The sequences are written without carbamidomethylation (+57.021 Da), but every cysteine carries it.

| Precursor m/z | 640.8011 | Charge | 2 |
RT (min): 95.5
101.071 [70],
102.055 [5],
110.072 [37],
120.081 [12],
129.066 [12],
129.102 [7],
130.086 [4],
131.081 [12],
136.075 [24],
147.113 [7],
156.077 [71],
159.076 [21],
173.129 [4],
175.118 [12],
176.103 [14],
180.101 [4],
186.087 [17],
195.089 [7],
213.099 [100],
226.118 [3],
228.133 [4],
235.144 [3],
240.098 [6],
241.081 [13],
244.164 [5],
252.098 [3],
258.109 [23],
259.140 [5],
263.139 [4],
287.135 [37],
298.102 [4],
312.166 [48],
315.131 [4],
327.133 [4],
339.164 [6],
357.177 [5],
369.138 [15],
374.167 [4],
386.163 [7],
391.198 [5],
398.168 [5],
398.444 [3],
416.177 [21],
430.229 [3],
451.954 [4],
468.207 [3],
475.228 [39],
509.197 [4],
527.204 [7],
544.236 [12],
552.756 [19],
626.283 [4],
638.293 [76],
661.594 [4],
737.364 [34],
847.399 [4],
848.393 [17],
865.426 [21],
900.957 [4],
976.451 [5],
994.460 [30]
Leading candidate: TGQEQVYYVGH 99%
Theoretical neutral mass: 1279.5833 Da | Precursor error: +3.4 ppm | Matched intensity: 84% | Backbone bonds with an ion: 9 of 10 | Species: Homo sapiens | Precursor neutral mass: 1279.588 Da | Order not shown by the fragments: T1-G2
What each peak is: 213.099 y2; 638.293 y5; 156.077 y1; 101.071 Q immonium; 312.166 y3; 475.228 y4; 110.072 H immonium; 287.135 b3; 737.364 y6; 994.460 y8; 136.075 Y immonium; 258.109 int(QE); 416.177 b4; 159.076 b2; 865.426 y7; 552.756 y9-H2O++; 848.393 y7-NH3; 186.087 int(GQ); 131.081 a2; 544.236 b5; 195.089 y2-H2O; 527.204 b5-NH3; 240.098 int(QE-H2O); 339.164 int(EQV-H2O); 398.168 b4-H2O; 259.140 a3; 391.198 int(QVY); 102.055 E immonium; 976.451 y8-H2O; 357.177 int(EQV); 327.133 int(YY); 228.133 int(QV); 315.131 int(GQE); 263.139 int(VY); 626.283 b6-NH3; 235.144 int(VY-CO)

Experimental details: This sample is of Homo sapiens origin. Peptide fragmentation: HCD.